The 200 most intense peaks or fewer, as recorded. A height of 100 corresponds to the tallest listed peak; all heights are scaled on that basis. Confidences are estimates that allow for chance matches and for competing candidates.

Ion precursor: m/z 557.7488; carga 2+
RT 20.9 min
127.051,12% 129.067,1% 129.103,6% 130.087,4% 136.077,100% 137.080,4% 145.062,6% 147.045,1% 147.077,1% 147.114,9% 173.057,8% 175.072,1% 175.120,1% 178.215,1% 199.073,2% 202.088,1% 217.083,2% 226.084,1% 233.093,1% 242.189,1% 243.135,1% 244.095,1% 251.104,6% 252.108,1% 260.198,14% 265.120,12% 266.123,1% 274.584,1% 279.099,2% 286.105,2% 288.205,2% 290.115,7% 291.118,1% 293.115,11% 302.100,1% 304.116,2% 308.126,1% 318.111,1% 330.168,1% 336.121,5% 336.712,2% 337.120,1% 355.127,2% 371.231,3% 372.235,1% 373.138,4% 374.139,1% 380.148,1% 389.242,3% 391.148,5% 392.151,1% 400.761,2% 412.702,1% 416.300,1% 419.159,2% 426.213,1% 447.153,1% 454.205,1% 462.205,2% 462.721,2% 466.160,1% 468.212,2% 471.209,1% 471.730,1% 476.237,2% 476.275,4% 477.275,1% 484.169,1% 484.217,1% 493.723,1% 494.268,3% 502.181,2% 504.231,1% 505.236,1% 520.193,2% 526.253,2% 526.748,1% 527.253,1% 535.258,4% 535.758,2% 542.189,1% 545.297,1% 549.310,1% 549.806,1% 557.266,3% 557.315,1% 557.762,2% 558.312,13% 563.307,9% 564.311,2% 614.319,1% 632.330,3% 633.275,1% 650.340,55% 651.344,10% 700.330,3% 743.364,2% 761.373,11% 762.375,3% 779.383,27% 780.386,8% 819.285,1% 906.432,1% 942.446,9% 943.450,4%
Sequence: GDYESSSELK 0.99
Elemental formula: C46H71N11O21 | Precursor mass error: +0.4 ppm | Intensity explained: 77% | Bond coverage: 8 of 9 | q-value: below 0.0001 | Residues whose order the peaks leave open: G1-D2
Marked peaks: y1-H2O (129.103); y1-NH3 (130.087); immonium Y (136.077); immonium Y isotope (137.080); a2 (145.062); SS-CO internal (147.077); y1 (147.114); b2 (173.057); SS internal (175.072); ES-H2O internal (199.073); ES internal (217.083); y2-H2O (242.189); EL internal (243.135); DY-CO internal (251.104); DY-CO internal isotope (252.108); y2 (260.198); YE-CO internal (265.120); YE-CO internal isotope (266.123); DY internal (279.099); ESS-H2O internal (286.105); YE internal (293.115); ESS internal (304.116); a3 (308.126); b3-H2O (318.111); SEL internal (330.168); b3 (336.121); y3-H2O (371.231); y3-H2O isotope (372.235); YES internal (380.148); y3 (389.242); ESSS internal (391.148); ESSS internal isotope (392.151); b4-H2O (447.153); y8-H2O^2 (462.721); y8^2 (471.730); y4 (476.275); y4 isotope (477.275); y5-H2O (545.297); y5 (563.307); y5 isotope (564.311); y6-H2O (632.330); y6 (650.340); y6 isotope (651.344); y7-H2O (761.373); y7-H2O isotope (762.375); y7 (779.383); y7 isotope (780.386); y8 (942.446); y8 isotope (943.450)

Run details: Protease for the digest: trypsin. Spectra were acquired by HCD fragmentation; the instrument was Orbitrap Exploris 480.